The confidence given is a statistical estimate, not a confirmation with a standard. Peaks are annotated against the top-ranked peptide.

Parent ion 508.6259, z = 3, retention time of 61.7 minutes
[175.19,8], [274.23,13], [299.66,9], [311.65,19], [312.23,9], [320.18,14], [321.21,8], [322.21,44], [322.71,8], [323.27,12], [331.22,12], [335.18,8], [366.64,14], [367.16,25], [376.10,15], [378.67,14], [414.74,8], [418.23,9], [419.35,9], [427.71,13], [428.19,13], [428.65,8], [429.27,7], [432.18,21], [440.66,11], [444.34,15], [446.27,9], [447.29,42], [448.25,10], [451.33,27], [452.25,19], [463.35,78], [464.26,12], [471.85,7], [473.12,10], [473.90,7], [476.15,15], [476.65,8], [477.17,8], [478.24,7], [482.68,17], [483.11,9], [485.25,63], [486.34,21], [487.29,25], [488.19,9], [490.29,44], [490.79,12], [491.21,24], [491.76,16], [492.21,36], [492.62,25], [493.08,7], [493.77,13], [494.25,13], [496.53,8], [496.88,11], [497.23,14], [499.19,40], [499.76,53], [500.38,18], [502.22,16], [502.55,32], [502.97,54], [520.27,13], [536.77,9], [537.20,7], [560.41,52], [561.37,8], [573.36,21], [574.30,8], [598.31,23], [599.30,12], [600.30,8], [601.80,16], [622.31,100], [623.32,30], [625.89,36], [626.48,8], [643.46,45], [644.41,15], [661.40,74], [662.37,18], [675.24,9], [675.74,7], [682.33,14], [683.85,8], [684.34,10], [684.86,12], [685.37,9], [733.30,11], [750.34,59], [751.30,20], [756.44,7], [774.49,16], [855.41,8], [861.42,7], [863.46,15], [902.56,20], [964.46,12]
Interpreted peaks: 175.19 [y1] | 322.21 [y2] | 432.18 [y6 2+] | 447.29 [b2] | 448.25 [b2 iso1] | 482.68 [y7 2+] | 485.25 [y3] | 486.34 [y3 iso1] | 502.97 [precursor-H2O 3+] | 520.27 [b7 2+] | 560.41 [b3] | 561.37 [b3 iso1] | 601.80 [b8 2+] | 622.31 [y4] | 623.32 [y4 iso1] | 661.40 [b4] | 662.37 [b4 iso1] | 750.34 [y5] | 751.30 [y5 iso1] | 756.44 [b5-H2O] | 774.49 [b5] | 863.46 [y6] | 902.56 [b6] | 964.46 [y7]
Best hit: (+304.21)-AAITLQHYFR (99%)
Molecular formula: C65[13C]7H111N17[15N]2O17
Explained intensity: 38%
Cleavages seen: 8 of 9
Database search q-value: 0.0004

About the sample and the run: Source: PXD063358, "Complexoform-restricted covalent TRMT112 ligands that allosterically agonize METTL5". The sample originates from Homo sapiens. Conditions of this sample: strain: Ramos; material: cells; extract: streptavidin enrichment of probe-labelled proteins (protein-directed ABPP); method: TMT multiplex, MS3, Orbitrap; multiplexed conditions: DMSO or competitors FWG-1A, FWG-1B, FWG-2A, FWG-2B (50 µM, 3 h) followed by alkyne probes FWG-3A, FWG-3B, FWG-4A, FWG-4B (10 µM, 1 h); fraction: 01. Digested with trypsin. Precursor fragmentation: CID. MS2 resolution: low (0.5 m/z tolerance).